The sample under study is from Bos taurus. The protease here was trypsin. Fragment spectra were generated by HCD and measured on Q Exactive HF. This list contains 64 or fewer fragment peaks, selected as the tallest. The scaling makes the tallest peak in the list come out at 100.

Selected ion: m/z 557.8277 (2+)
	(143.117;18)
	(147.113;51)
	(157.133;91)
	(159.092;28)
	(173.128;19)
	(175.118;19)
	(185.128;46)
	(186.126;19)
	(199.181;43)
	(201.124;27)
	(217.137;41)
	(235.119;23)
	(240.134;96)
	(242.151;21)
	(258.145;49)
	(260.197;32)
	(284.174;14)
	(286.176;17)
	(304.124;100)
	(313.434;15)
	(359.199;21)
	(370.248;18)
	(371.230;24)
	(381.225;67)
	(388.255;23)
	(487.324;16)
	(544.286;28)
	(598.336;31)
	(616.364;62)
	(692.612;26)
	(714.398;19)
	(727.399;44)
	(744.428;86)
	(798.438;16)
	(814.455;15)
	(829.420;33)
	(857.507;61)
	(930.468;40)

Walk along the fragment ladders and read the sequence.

The neutral mass of the precursor (m/z 557.8277, 2+) is 1113.641 Da.

y ladder as read from the C-terminus, with water plus a proton (19.018) as the base:
y1 147.113: +128.095 = K
y2 260.197: +113.084 = L/I
y3 388.255: +128.058 = Q
y4 487.324: +99.069 = V
y5 616.364: +129.040 = E
y6 744.428: +128.064 = Q
y7 857.507: +113.079 = L/I
Last y ion to MH+: 257.14 = perhaps E + K, or R + T (order unknown)

b-ion ladder, read starting at the N-terminus, from a single proton (1.007):
b? 258.145: +257.138 = perhaps E + K, or R + T (order unknown)
b? 371.230: +113.085 = L/I
b? 727.399: +356.169 = a gap, not read here
Final b -> MH+ less water: 369.24 = a gap, not read here

Together the steps give <257.138>LQEVQLK, with each open stretch written as its mass. Read L as L or I.

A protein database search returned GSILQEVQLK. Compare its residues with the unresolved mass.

257.138: GSI, 257.138 by calculation
Peptide mass: 1113.639 Da (calculated).

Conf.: 0.99
Peak labels: y1 = 147.113, y2 = 260.197, y3 = 388.255, y4 = 487.324, y5 = 616.364, y6 = 744.428, y7 = 857.507, b3 = 258.145, b4 = 371.230, b7 = 727.399, b3-H2O = 240.134